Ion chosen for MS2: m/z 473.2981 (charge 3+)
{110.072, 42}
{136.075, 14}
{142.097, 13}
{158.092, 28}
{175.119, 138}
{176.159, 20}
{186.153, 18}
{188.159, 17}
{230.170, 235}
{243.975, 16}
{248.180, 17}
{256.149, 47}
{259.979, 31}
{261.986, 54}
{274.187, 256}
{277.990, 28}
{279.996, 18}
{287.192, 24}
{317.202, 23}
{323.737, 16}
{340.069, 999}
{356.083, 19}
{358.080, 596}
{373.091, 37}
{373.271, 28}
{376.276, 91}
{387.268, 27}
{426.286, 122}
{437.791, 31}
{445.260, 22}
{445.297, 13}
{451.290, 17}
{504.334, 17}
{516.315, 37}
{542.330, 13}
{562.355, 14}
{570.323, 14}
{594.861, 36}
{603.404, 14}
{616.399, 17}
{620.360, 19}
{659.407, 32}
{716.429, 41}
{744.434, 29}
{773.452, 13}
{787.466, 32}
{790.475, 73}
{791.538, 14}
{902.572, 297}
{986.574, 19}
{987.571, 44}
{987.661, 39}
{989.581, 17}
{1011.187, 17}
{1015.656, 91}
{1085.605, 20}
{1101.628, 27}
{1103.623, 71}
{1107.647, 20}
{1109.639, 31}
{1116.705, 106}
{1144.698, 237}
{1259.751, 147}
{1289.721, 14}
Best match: [TMT6plex]-SK[TMT6plex]VELEVR
How sure: 99%
Mods: a TMT 6/10/11-plex tag on the N-terminus and a TMT 6/10/11-plex tag on K2
Mass error: +1.3 ppm
Matched intensity: 32%
Bond coverage: 6 of 7
Residues whose order the peaks leave open: K2-V3
Annotated peaks: 158.092 is y(1)-NH3, 175.119 is y(1), 230.170 is intact tag, 274.187 is y(2), 317.202 is b(1), 387.268 is b(3)(2+), 516.315 is y(4), 902.572 is b(4), 987.661 is a(5), 1015.656 is b(5), 1116.705 is a(6), 1144.698 is b(6)

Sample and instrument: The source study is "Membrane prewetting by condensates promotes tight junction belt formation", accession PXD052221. The sample analysed here came from Canis lupus familiaris. Experimental condition: strain: MDCK-II. Peptides were generated by digestion with trypsin. Measurements were performed with Orbitrap Fusion Lumos as the instrument.